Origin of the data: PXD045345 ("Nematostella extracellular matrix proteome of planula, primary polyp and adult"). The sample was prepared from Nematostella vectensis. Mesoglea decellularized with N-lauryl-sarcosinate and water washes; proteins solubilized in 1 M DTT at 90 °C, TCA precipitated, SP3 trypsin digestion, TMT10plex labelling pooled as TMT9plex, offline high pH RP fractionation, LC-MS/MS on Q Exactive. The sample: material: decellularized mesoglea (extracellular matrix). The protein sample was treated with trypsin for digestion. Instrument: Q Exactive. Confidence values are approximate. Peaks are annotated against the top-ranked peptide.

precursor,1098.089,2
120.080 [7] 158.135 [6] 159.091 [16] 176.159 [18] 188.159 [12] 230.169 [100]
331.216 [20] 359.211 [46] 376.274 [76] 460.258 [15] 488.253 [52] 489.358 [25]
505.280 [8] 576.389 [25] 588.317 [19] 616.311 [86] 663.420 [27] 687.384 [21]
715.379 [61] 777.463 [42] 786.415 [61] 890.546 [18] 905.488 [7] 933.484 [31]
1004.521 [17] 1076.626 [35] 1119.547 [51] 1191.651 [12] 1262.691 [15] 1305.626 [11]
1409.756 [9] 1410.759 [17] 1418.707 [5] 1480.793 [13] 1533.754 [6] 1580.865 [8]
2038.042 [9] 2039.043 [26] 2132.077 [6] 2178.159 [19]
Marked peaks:
376.274: y1 +K(+229.16)
489.358: y2 +L
576.389: y3 +S
663.420: y4 +S
777.463: y5 +N
890.546: y6 +I
1076.626: y7 +W
1191.651: y8 +D
1262.691: y9 +A
1409.756: y10 +F
1480.793: y11 +A
359.211: b1 +(+229.16)-E
488.253: b2 +E
616.311: b3 +Q
715.379: b4 +V
786.415: b5 +A
933.484: b6 +F
1004.521: b7 +A
1119.547: b8 +D
1305.626: b9 +W
1418.707: b10 +I
331.216: a1
460.258: a2
588.317: a3
687.384: a4
905.488: a6
120.080: immonium F
159.091: immonium W
230.169: whole tag
Candidate: (+229.16)-EEQVAFADWINSSLK(+229.16)
Confidence: high
PTMs: a TMT 6/10/11-plex tag on the N-terminus and a TMT 6/10/11-plex tag on K15
Matched intensity: 87%
Bonds covered: 14 of 14
Protein match: Uncharacterized protein (NEMVEDRAFT_v1g167354, A7S7E1)
Residues: 122-136
Measured neutral mass: 2194.163 Da
Order taken from the database: none